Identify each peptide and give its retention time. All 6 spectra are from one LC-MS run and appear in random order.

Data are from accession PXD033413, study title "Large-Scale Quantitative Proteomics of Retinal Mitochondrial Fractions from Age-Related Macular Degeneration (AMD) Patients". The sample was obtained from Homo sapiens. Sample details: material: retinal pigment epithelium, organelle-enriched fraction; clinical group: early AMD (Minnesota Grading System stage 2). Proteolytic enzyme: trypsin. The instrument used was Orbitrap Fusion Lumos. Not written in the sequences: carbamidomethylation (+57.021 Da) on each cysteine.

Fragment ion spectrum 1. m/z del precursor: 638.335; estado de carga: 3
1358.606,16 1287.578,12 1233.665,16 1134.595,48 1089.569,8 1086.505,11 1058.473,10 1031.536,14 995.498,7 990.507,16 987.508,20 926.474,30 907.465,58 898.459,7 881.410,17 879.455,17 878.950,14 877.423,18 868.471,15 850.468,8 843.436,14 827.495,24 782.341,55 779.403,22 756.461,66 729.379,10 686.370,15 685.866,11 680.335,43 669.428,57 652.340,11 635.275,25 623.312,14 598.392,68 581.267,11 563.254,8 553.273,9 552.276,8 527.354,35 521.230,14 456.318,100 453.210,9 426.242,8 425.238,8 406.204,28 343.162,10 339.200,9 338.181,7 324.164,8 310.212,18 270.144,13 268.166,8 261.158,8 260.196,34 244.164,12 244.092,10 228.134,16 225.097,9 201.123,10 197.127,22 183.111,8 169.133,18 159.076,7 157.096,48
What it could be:
1. VGADLSHVFCASAAAPVIK 99%
Fragment annotation:
y2+	260.196
y4+	456.318
y5+	527.354
y6+	598.392
y7+	669.428
y8+	756.461
y9+	827.495
y11+	1134.595
y12+	1233.665
y13++	685.866
y14++	729.379
y16++	843.436
y17++	878.950
y18++	907.465
b2+	157.096
b3+	228.134
b4+	343.162
b7+	680.335
b8+	779.403
b9+	926.474
b10+	1086.505
y18-H2O++	898.459
a7+	652.340
internal-AS	159.076
internal-PV-CO	169.133
internal-LS-H2O	183.111
internal-PV	197.127
internal-LS	201.123
internal-SH	225.097
internal-GAD	244.092
internal-APV	268.166
internal-PVI	310.212
internal-SHV	324.164
internal-LSH	338.181
internal-AAPV	339.200
internal-DLSH	453.210
y13++ isotope	686.370
y17++ isotope	879.455
tR = 93.1 min

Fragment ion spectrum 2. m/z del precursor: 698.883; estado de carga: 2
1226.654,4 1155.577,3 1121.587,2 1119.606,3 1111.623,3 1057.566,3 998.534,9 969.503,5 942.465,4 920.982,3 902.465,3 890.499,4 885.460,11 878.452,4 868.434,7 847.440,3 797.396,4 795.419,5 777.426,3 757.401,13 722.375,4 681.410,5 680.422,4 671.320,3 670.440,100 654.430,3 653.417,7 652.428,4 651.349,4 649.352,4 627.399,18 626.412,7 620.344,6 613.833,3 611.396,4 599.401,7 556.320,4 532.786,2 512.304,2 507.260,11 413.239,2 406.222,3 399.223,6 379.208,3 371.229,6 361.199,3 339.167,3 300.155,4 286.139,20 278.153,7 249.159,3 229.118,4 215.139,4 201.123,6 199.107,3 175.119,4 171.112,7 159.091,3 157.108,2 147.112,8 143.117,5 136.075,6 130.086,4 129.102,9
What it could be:
1. VADLLQHITQMK 99%
Fragment annotation:
y1+	147.112
y2+	278.153
y4+	507.260
y5+	620.344
y6+	757.401
y6++	379.208
y7+	885.460
y8+	998.534
y9+	1111.623
y9++	556.320
y10+	1226.654
y10++	613.833
y11++	649.352
b2+	171.112
b3+	286.139
b4+	399.223
b5+	512.304
b7+	777.426
b8+	890.499
b10+	1119.606
y1-H2O+	129.102
y1-NH3+	130.086
y7-NH3+	868.434
a2+	143.117
a4+	371.229
internal-ADL	300.155
internal-ADLL	413.239
tR = 78.6 min

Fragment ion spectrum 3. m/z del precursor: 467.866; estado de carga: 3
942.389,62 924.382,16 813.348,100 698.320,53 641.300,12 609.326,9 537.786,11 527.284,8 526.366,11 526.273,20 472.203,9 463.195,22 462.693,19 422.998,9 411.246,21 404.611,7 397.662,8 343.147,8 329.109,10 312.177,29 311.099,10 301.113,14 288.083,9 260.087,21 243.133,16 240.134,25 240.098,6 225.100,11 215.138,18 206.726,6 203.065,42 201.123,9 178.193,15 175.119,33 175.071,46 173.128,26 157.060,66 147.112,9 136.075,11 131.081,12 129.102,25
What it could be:
1. SDGSLEDGDDVHR 99%
Fragment annotation:
y1+	175.119
y2+	312.177
y3+	411.246
y4+	526.273
y5+	641.300
y6+	698.320
y7+	813.348
y8+	942.389
b2+	203.065
b3+	260.087
y8-H2O+	924.382
y8-H2O++	462.693
b4-H2O+	329.109
a2+	175.071
internal-SL-CO	173.128
internal-SL	201.123
internal-LE-CO	215.138
internal-LE	243.133
internal-DGD	288.083
tR = 23.3 min

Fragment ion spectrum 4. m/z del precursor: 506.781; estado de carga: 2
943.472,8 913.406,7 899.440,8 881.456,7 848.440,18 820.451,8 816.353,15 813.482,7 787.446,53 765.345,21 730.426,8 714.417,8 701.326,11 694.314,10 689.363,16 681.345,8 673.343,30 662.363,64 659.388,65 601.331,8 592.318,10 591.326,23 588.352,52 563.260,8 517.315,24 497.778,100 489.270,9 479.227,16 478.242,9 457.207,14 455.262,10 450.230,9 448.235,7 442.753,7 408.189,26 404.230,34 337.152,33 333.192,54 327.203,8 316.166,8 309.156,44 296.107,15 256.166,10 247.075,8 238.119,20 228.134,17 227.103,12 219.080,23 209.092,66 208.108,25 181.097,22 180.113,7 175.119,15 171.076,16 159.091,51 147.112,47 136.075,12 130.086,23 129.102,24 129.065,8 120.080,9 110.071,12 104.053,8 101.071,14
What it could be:
1. QPGAAALAWK 99%
Fragment annotation:
y1+	147.112
y2+	333.192
y3+	404.230
y4+	517.315
y5+	588.352
y6+	659.388
y7+	730.426
y8+	787.446
y9++	442.753
y1-H2O+	129.102
y1-NH3+	130.086
y2-NH3+	316.166
b2-H2O+	208.108
b2-NH3+	209.092
b4-NH3+	337.152
b5-NH3+	408.189
b6-H2O+	478.242
b6-NH3+	479.227
b7-H2O+	591.326
b8-H2O+	662.363
b9-H2O+	848.440
a1+	101.071
precursor-H2O++	497.778
internal-GA	129.065
internal-AAL	256.166
internal-AAAL	327.203
imm. W	159.091
tR = 49.0 min

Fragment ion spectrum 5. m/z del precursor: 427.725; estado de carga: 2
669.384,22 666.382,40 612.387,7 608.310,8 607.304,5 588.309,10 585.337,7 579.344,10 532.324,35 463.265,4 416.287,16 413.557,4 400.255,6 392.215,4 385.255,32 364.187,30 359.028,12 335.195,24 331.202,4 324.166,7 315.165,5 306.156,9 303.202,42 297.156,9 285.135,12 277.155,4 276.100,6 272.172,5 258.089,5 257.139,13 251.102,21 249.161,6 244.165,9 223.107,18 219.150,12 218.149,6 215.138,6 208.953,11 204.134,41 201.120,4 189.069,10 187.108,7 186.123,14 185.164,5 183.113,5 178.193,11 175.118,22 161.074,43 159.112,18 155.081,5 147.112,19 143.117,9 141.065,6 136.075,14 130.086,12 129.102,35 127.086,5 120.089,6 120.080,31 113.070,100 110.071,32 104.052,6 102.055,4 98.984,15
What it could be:
1. GMSYIVGK 99%
Fragment annotation:
y1+	147.112
y2+	204.134
y3+	303.202
y4+	416.287
y5+	579.344
y6+	666.382
b2+	189.069
b3+	276.100
y1-H2O+	129.102
y1-NH3+	130.086
y2-H2O+	186.123
y2-NH3+	187.108
b3-H2O+	258.089
a2+	161.074
internal-SYI	364.187
imm. M	104.052
imm. Y	136.075
Probably mixed in: SVHFPLR/2 at m/z 428.24, with y1+ 175.118, b3+ 324.166, y3+ 385.255, y4+ 532.324, y5+ 669.384
tR = 38.3 min

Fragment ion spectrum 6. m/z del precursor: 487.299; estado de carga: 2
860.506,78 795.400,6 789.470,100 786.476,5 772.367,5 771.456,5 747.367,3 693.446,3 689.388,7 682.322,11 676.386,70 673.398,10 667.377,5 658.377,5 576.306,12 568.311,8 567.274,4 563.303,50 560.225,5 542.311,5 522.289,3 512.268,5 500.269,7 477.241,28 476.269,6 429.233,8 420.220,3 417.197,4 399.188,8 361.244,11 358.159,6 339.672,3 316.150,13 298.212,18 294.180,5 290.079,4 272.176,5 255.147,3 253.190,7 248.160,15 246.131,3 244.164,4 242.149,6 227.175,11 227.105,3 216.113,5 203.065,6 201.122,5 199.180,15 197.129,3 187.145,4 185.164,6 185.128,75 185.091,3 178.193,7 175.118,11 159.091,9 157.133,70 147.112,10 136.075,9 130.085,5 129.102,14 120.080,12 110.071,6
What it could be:
1. IALITVTDK 98%
Fragment annotation:
y1+	147.112
y5+	563.303
y6+	676.386
y7+	789.470
y8+	860.506
b2+	185.128
b3+	298.212
y1-H2O+	129.102
y1-NH3+	130.085
y6-H2O+	658.377
y7-H2O+	771.456
a2+	157.133
internal-LI-CO	199.180
internal-TV	201.122
internal-LI	227.175
internal-VTD	316.150
internal-TVTD	417.197
tR = 87.4 min